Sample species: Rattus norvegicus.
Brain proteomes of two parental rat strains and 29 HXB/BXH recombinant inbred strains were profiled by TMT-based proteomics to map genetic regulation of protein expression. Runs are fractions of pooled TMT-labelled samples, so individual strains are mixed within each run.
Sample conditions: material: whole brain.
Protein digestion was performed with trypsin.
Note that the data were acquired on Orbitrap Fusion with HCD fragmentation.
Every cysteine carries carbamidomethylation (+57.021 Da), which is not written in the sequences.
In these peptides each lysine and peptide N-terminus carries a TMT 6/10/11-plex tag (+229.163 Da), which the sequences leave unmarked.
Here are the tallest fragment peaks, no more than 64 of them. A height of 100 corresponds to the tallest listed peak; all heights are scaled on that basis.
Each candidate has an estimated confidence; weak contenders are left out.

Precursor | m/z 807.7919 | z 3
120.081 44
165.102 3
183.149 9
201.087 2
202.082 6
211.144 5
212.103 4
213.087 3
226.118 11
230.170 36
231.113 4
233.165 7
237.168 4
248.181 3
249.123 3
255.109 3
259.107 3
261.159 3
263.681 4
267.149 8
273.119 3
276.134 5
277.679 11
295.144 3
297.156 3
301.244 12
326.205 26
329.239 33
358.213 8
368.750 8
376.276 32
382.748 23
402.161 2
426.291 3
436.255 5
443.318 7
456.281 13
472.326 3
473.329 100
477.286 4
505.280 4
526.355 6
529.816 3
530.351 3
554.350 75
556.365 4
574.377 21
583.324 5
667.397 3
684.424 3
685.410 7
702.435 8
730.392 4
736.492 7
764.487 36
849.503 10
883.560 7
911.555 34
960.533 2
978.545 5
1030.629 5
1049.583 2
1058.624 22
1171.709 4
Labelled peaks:
  473.329 y2
  554.350 b3
  120.081 imm F
  230.170 cleaved tag
  764.487 b5
  911.555 b6
  329.239 b1
  376.276 y1
  1058.624 b7
  574.377 y3
  301.244 a1
  226.118 int PQ
  849.503 y5
  183.149 int PL-CO
  358.213 int PLF
  702.435 y4
  267.149 int FF-CO
  883.560 a6
  736.492 a5
  685.410 y4-NH3
  233.165 int LF-CO
  202.082 int NS
  526.355 a3
  436.255 int PQPL
  978.545 y6
  211.144 int PL
  583.324 int PQPLF
  1030.629 a7
  276.134 int FQ
  505.280 int PLFF
  730.392 int PQPLFF
  556.365 y3-H2O
  237.168 y2 2+
  1171.709 b8
  295.144 int FF
  426.291 b2
  684.424 y4-H2O
  273.119 int NSA
  261.159 int LF
  255.109 int NSA-H2O
  960.533 y6-H2O
  1049.583 y7
  402.161 int NSAE
  201.087 int AE
Putative peptide: VPQPLFFINSAEFQTPK
Match probability: 99%
Alternative assignments: n/a
Modifications: only the fixed ones
Theoretical neutral mass: 2420.3510 Da
Error: +1.2 ppm
Intensity explained: 82%
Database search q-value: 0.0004
Observed mass: 2420.354 Da
Stretches of unproven order: P4-L5, N9-S10